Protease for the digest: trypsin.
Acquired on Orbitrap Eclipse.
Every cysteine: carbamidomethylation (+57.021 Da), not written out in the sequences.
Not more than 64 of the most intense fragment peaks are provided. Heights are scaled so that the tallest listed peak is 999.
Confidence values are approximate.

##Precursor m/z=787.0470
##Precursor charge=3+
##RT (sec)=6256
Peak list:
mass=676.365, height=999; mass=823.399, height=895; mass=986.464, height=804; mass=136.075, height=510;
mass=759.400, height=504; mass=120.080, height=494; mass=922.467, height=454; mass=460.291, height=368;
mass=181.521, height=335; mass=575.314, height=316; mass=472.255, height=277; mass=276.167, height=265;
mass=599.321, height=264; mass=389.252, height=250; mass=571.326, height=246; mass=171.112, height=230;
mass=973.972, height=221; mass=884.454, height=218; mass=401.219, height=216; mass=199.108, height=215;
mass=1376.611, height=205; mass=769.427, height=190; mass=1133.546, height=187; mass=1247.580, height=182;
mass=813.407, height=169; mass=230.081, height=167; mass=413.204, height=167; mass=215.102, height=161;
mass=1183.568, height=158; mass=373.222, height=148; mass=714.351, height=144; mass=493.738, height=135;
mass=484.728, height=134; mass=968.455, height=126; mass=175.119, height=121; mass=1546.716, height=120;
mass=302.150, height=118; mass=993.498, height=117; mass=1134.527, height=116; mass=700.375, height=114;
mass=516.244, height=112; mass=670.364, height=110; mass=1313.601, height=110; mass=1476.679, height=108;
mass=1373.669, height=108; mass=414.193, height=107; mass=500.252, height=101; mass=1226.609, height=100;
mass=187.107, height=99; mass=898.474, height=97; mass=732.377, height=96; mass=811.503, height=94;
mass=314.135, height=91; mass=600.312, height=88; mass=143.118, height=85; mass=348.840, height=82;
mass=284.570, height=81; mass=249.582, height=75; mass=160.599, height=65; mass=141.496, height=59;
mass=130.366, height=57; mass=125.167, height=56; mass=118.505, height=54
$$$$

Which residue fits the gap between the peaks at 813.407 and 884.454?
The interval measures 71.047 and matches alanine (A), residue mass 71.037.

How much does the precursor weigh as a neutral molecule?
With 1.00728 as the proton mass, (m/z − 1.00728) × 3 = 2358.119 Da.

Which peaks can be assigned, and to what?
175.119 [y1] | 276.167 [y2] | 389.252 [y3] | 460.291 [y4] | 575.314 [y5] | 676.365 [y6] | 823.399 [y7] | 986.464 [y8] | 493.738 [y8++] | 1133.546 [y9] | 1247.580 [y10] | 1376.611 [y11] | 1546.716 [y13] | 973.972 [y17++] | 215.102 [b2] | 413.204 [b4] | 714.351 [b7] | 813.407 [b8] | 884.454 [b9] | 1226.609 [b12] | 1373.669 [b13] | 759.400 [y7-CH4SO] | 922.467 [y8-CH4SO] | 968.455 [y8-H2O] | 484.728 [y8-H2O++] | 187.107 [a2] | 143.118 [internal VA-CO] | 171.112 [internal VA] | 199.108 [internal PT] | 302.150 [internal PFG] | 314.135 [internal DPT] | 401.219 [internal PFGV] | 472.255 [internal PFGVA] | 500.252 [internal PTPFG] | 571.326 [internal PFGVAV] | 599.321 [internal PTPFGV] | 120.080 [immonium F] | 136.075 [immonium Y]

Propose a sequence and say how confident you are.
VDPTPFGVAVENFYM(ox)TDAITR
Match confidence: almost certain, 99%

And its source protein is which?
NADH dehydrogenase [ubiquinone] iron-sulfur protein 1, mitochondrial (KIW84_053522, A0A9D4WSZ6, Pisum sativum), residues 712 to 732.